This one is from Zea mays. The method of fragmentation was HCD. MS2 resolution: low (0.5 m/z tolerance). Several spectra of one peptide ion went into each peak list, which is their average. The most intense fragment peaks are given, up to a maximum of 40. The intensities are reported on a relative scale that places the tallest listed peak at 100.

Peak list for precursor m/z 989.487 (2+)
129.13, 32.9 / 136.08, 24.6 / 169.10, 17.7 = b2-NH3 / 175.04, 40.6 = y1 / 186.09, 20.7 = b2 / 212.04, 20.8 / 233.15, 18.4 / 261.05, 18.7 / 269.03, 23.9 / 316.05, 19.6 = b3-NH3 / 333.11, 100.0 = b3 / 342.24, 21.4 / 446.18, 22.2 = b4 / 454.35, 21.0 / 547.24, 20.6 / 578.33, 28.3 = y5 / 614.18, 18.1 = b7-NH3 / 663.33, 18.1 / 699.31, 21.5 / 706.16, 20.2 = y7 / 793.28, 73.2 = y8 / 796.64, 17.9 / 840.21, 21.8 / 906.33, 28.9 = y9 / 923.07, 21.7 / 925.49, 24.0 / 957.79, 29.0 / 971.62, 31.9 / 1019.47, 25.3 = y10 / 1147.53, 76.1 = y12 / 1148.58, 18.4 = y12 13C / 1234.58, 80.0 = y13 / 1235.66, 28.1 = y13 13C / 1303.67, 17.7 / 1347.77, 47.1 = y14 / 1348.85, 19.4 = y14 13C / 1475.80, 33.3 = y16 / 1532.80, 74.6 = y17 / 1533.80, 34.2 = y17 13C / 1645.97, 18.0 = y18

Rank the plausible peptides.
NAM[Oxidation]IGGALSGALISGASNSDR (very high)

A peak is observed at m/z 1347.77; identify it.
m/z 1347.77 is y14: the last 14 residues (LSGALISGASNSDR), charge 1+.

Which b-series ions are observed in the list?
b2, b3 and b4.